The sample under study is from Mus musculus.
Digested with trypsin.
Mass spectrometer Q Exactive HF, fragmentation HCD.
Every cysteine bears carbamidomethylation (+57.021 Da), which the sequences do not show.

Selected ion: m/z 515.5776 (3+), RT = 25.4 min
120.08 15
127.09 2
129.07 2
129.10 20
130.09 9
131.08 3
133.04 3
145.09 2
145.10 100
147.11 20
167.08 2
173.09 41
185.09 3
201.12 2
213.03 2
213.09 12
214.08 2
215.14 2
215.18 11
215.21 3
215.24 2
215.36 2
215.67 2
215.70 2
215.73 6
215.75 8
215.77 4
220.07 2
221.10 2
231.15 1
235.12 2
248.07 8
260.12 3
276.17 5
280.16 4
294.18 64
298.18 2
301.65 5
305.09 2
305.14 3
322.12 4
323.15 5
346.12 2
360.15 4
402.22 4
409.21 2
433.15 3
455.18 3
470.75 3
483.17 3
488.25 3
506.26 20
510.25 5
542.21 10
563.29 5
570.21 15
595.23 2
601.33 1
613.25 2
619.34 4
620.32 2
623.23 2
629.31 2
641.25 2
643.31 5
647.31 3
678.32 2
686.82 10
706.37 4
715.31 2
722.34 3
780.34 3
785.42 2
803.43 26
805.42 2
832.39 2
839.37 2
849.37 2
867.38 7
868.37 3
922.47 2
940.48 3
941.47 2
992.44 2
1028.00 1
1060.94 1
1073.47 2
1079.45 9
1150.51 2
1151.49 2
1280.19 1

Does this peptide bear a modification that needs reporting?
No, none.

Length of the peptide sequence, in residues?
Peptide length = 14 residues.

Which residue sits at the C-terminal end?
Lysine (K).

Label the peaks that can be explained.
147.11 y1; 294.18 y2; 409.21 y3; 506.26 y4; 619.34 y5; 706.37 y6; 803.43 y7; 402.22 y7++; 940.48 y8; 470.75 y8++; 563.29 y10++; 643.31 y11++; 686.82 y12++; 722.34 y13++; 173.09 b2; 260.12 b3; 129.10 y1-H2O; 130.09 y1-NH3; 276.17 y2-H2O; 488.25 y4-H2O; 601.33 y5-H2O; 785.42 y7-H2O; 922.47 y8-H2O; 455.18 b9-NH3++; 145.10 a2; 167.08 int(PS-H2O); 185.09 int(PS); 201.12 int(SL); 213.09 int(PD); 220.07 int(SC-CO); 235.12 int(HP); 248.07 int(SC); 280.16 int(PSL-H2O); 298.18 int(PSL); 323.15 int(GQH); 360.15 int(PDF); 433.15 int(SCGQ); 483.17 int(CGQH); 510.25 int(PSLPD); 120.08 Imm-F; 133.04 Imm-C(cam)

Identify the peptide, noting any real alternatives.
TASCGQHPSLPDFK (almost certain)

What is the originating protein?
Mucin-2 (Fcgbpl1, E9PVG8), residues 475 to 488.

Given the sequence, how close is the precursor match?
theoretical_mz=515.5769; error=+1.3 ppm.

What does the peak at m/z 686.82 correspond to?
m/z 686.82, ion y12++, the last 12 residues (SCGQHPSLPDFK), charge 2+.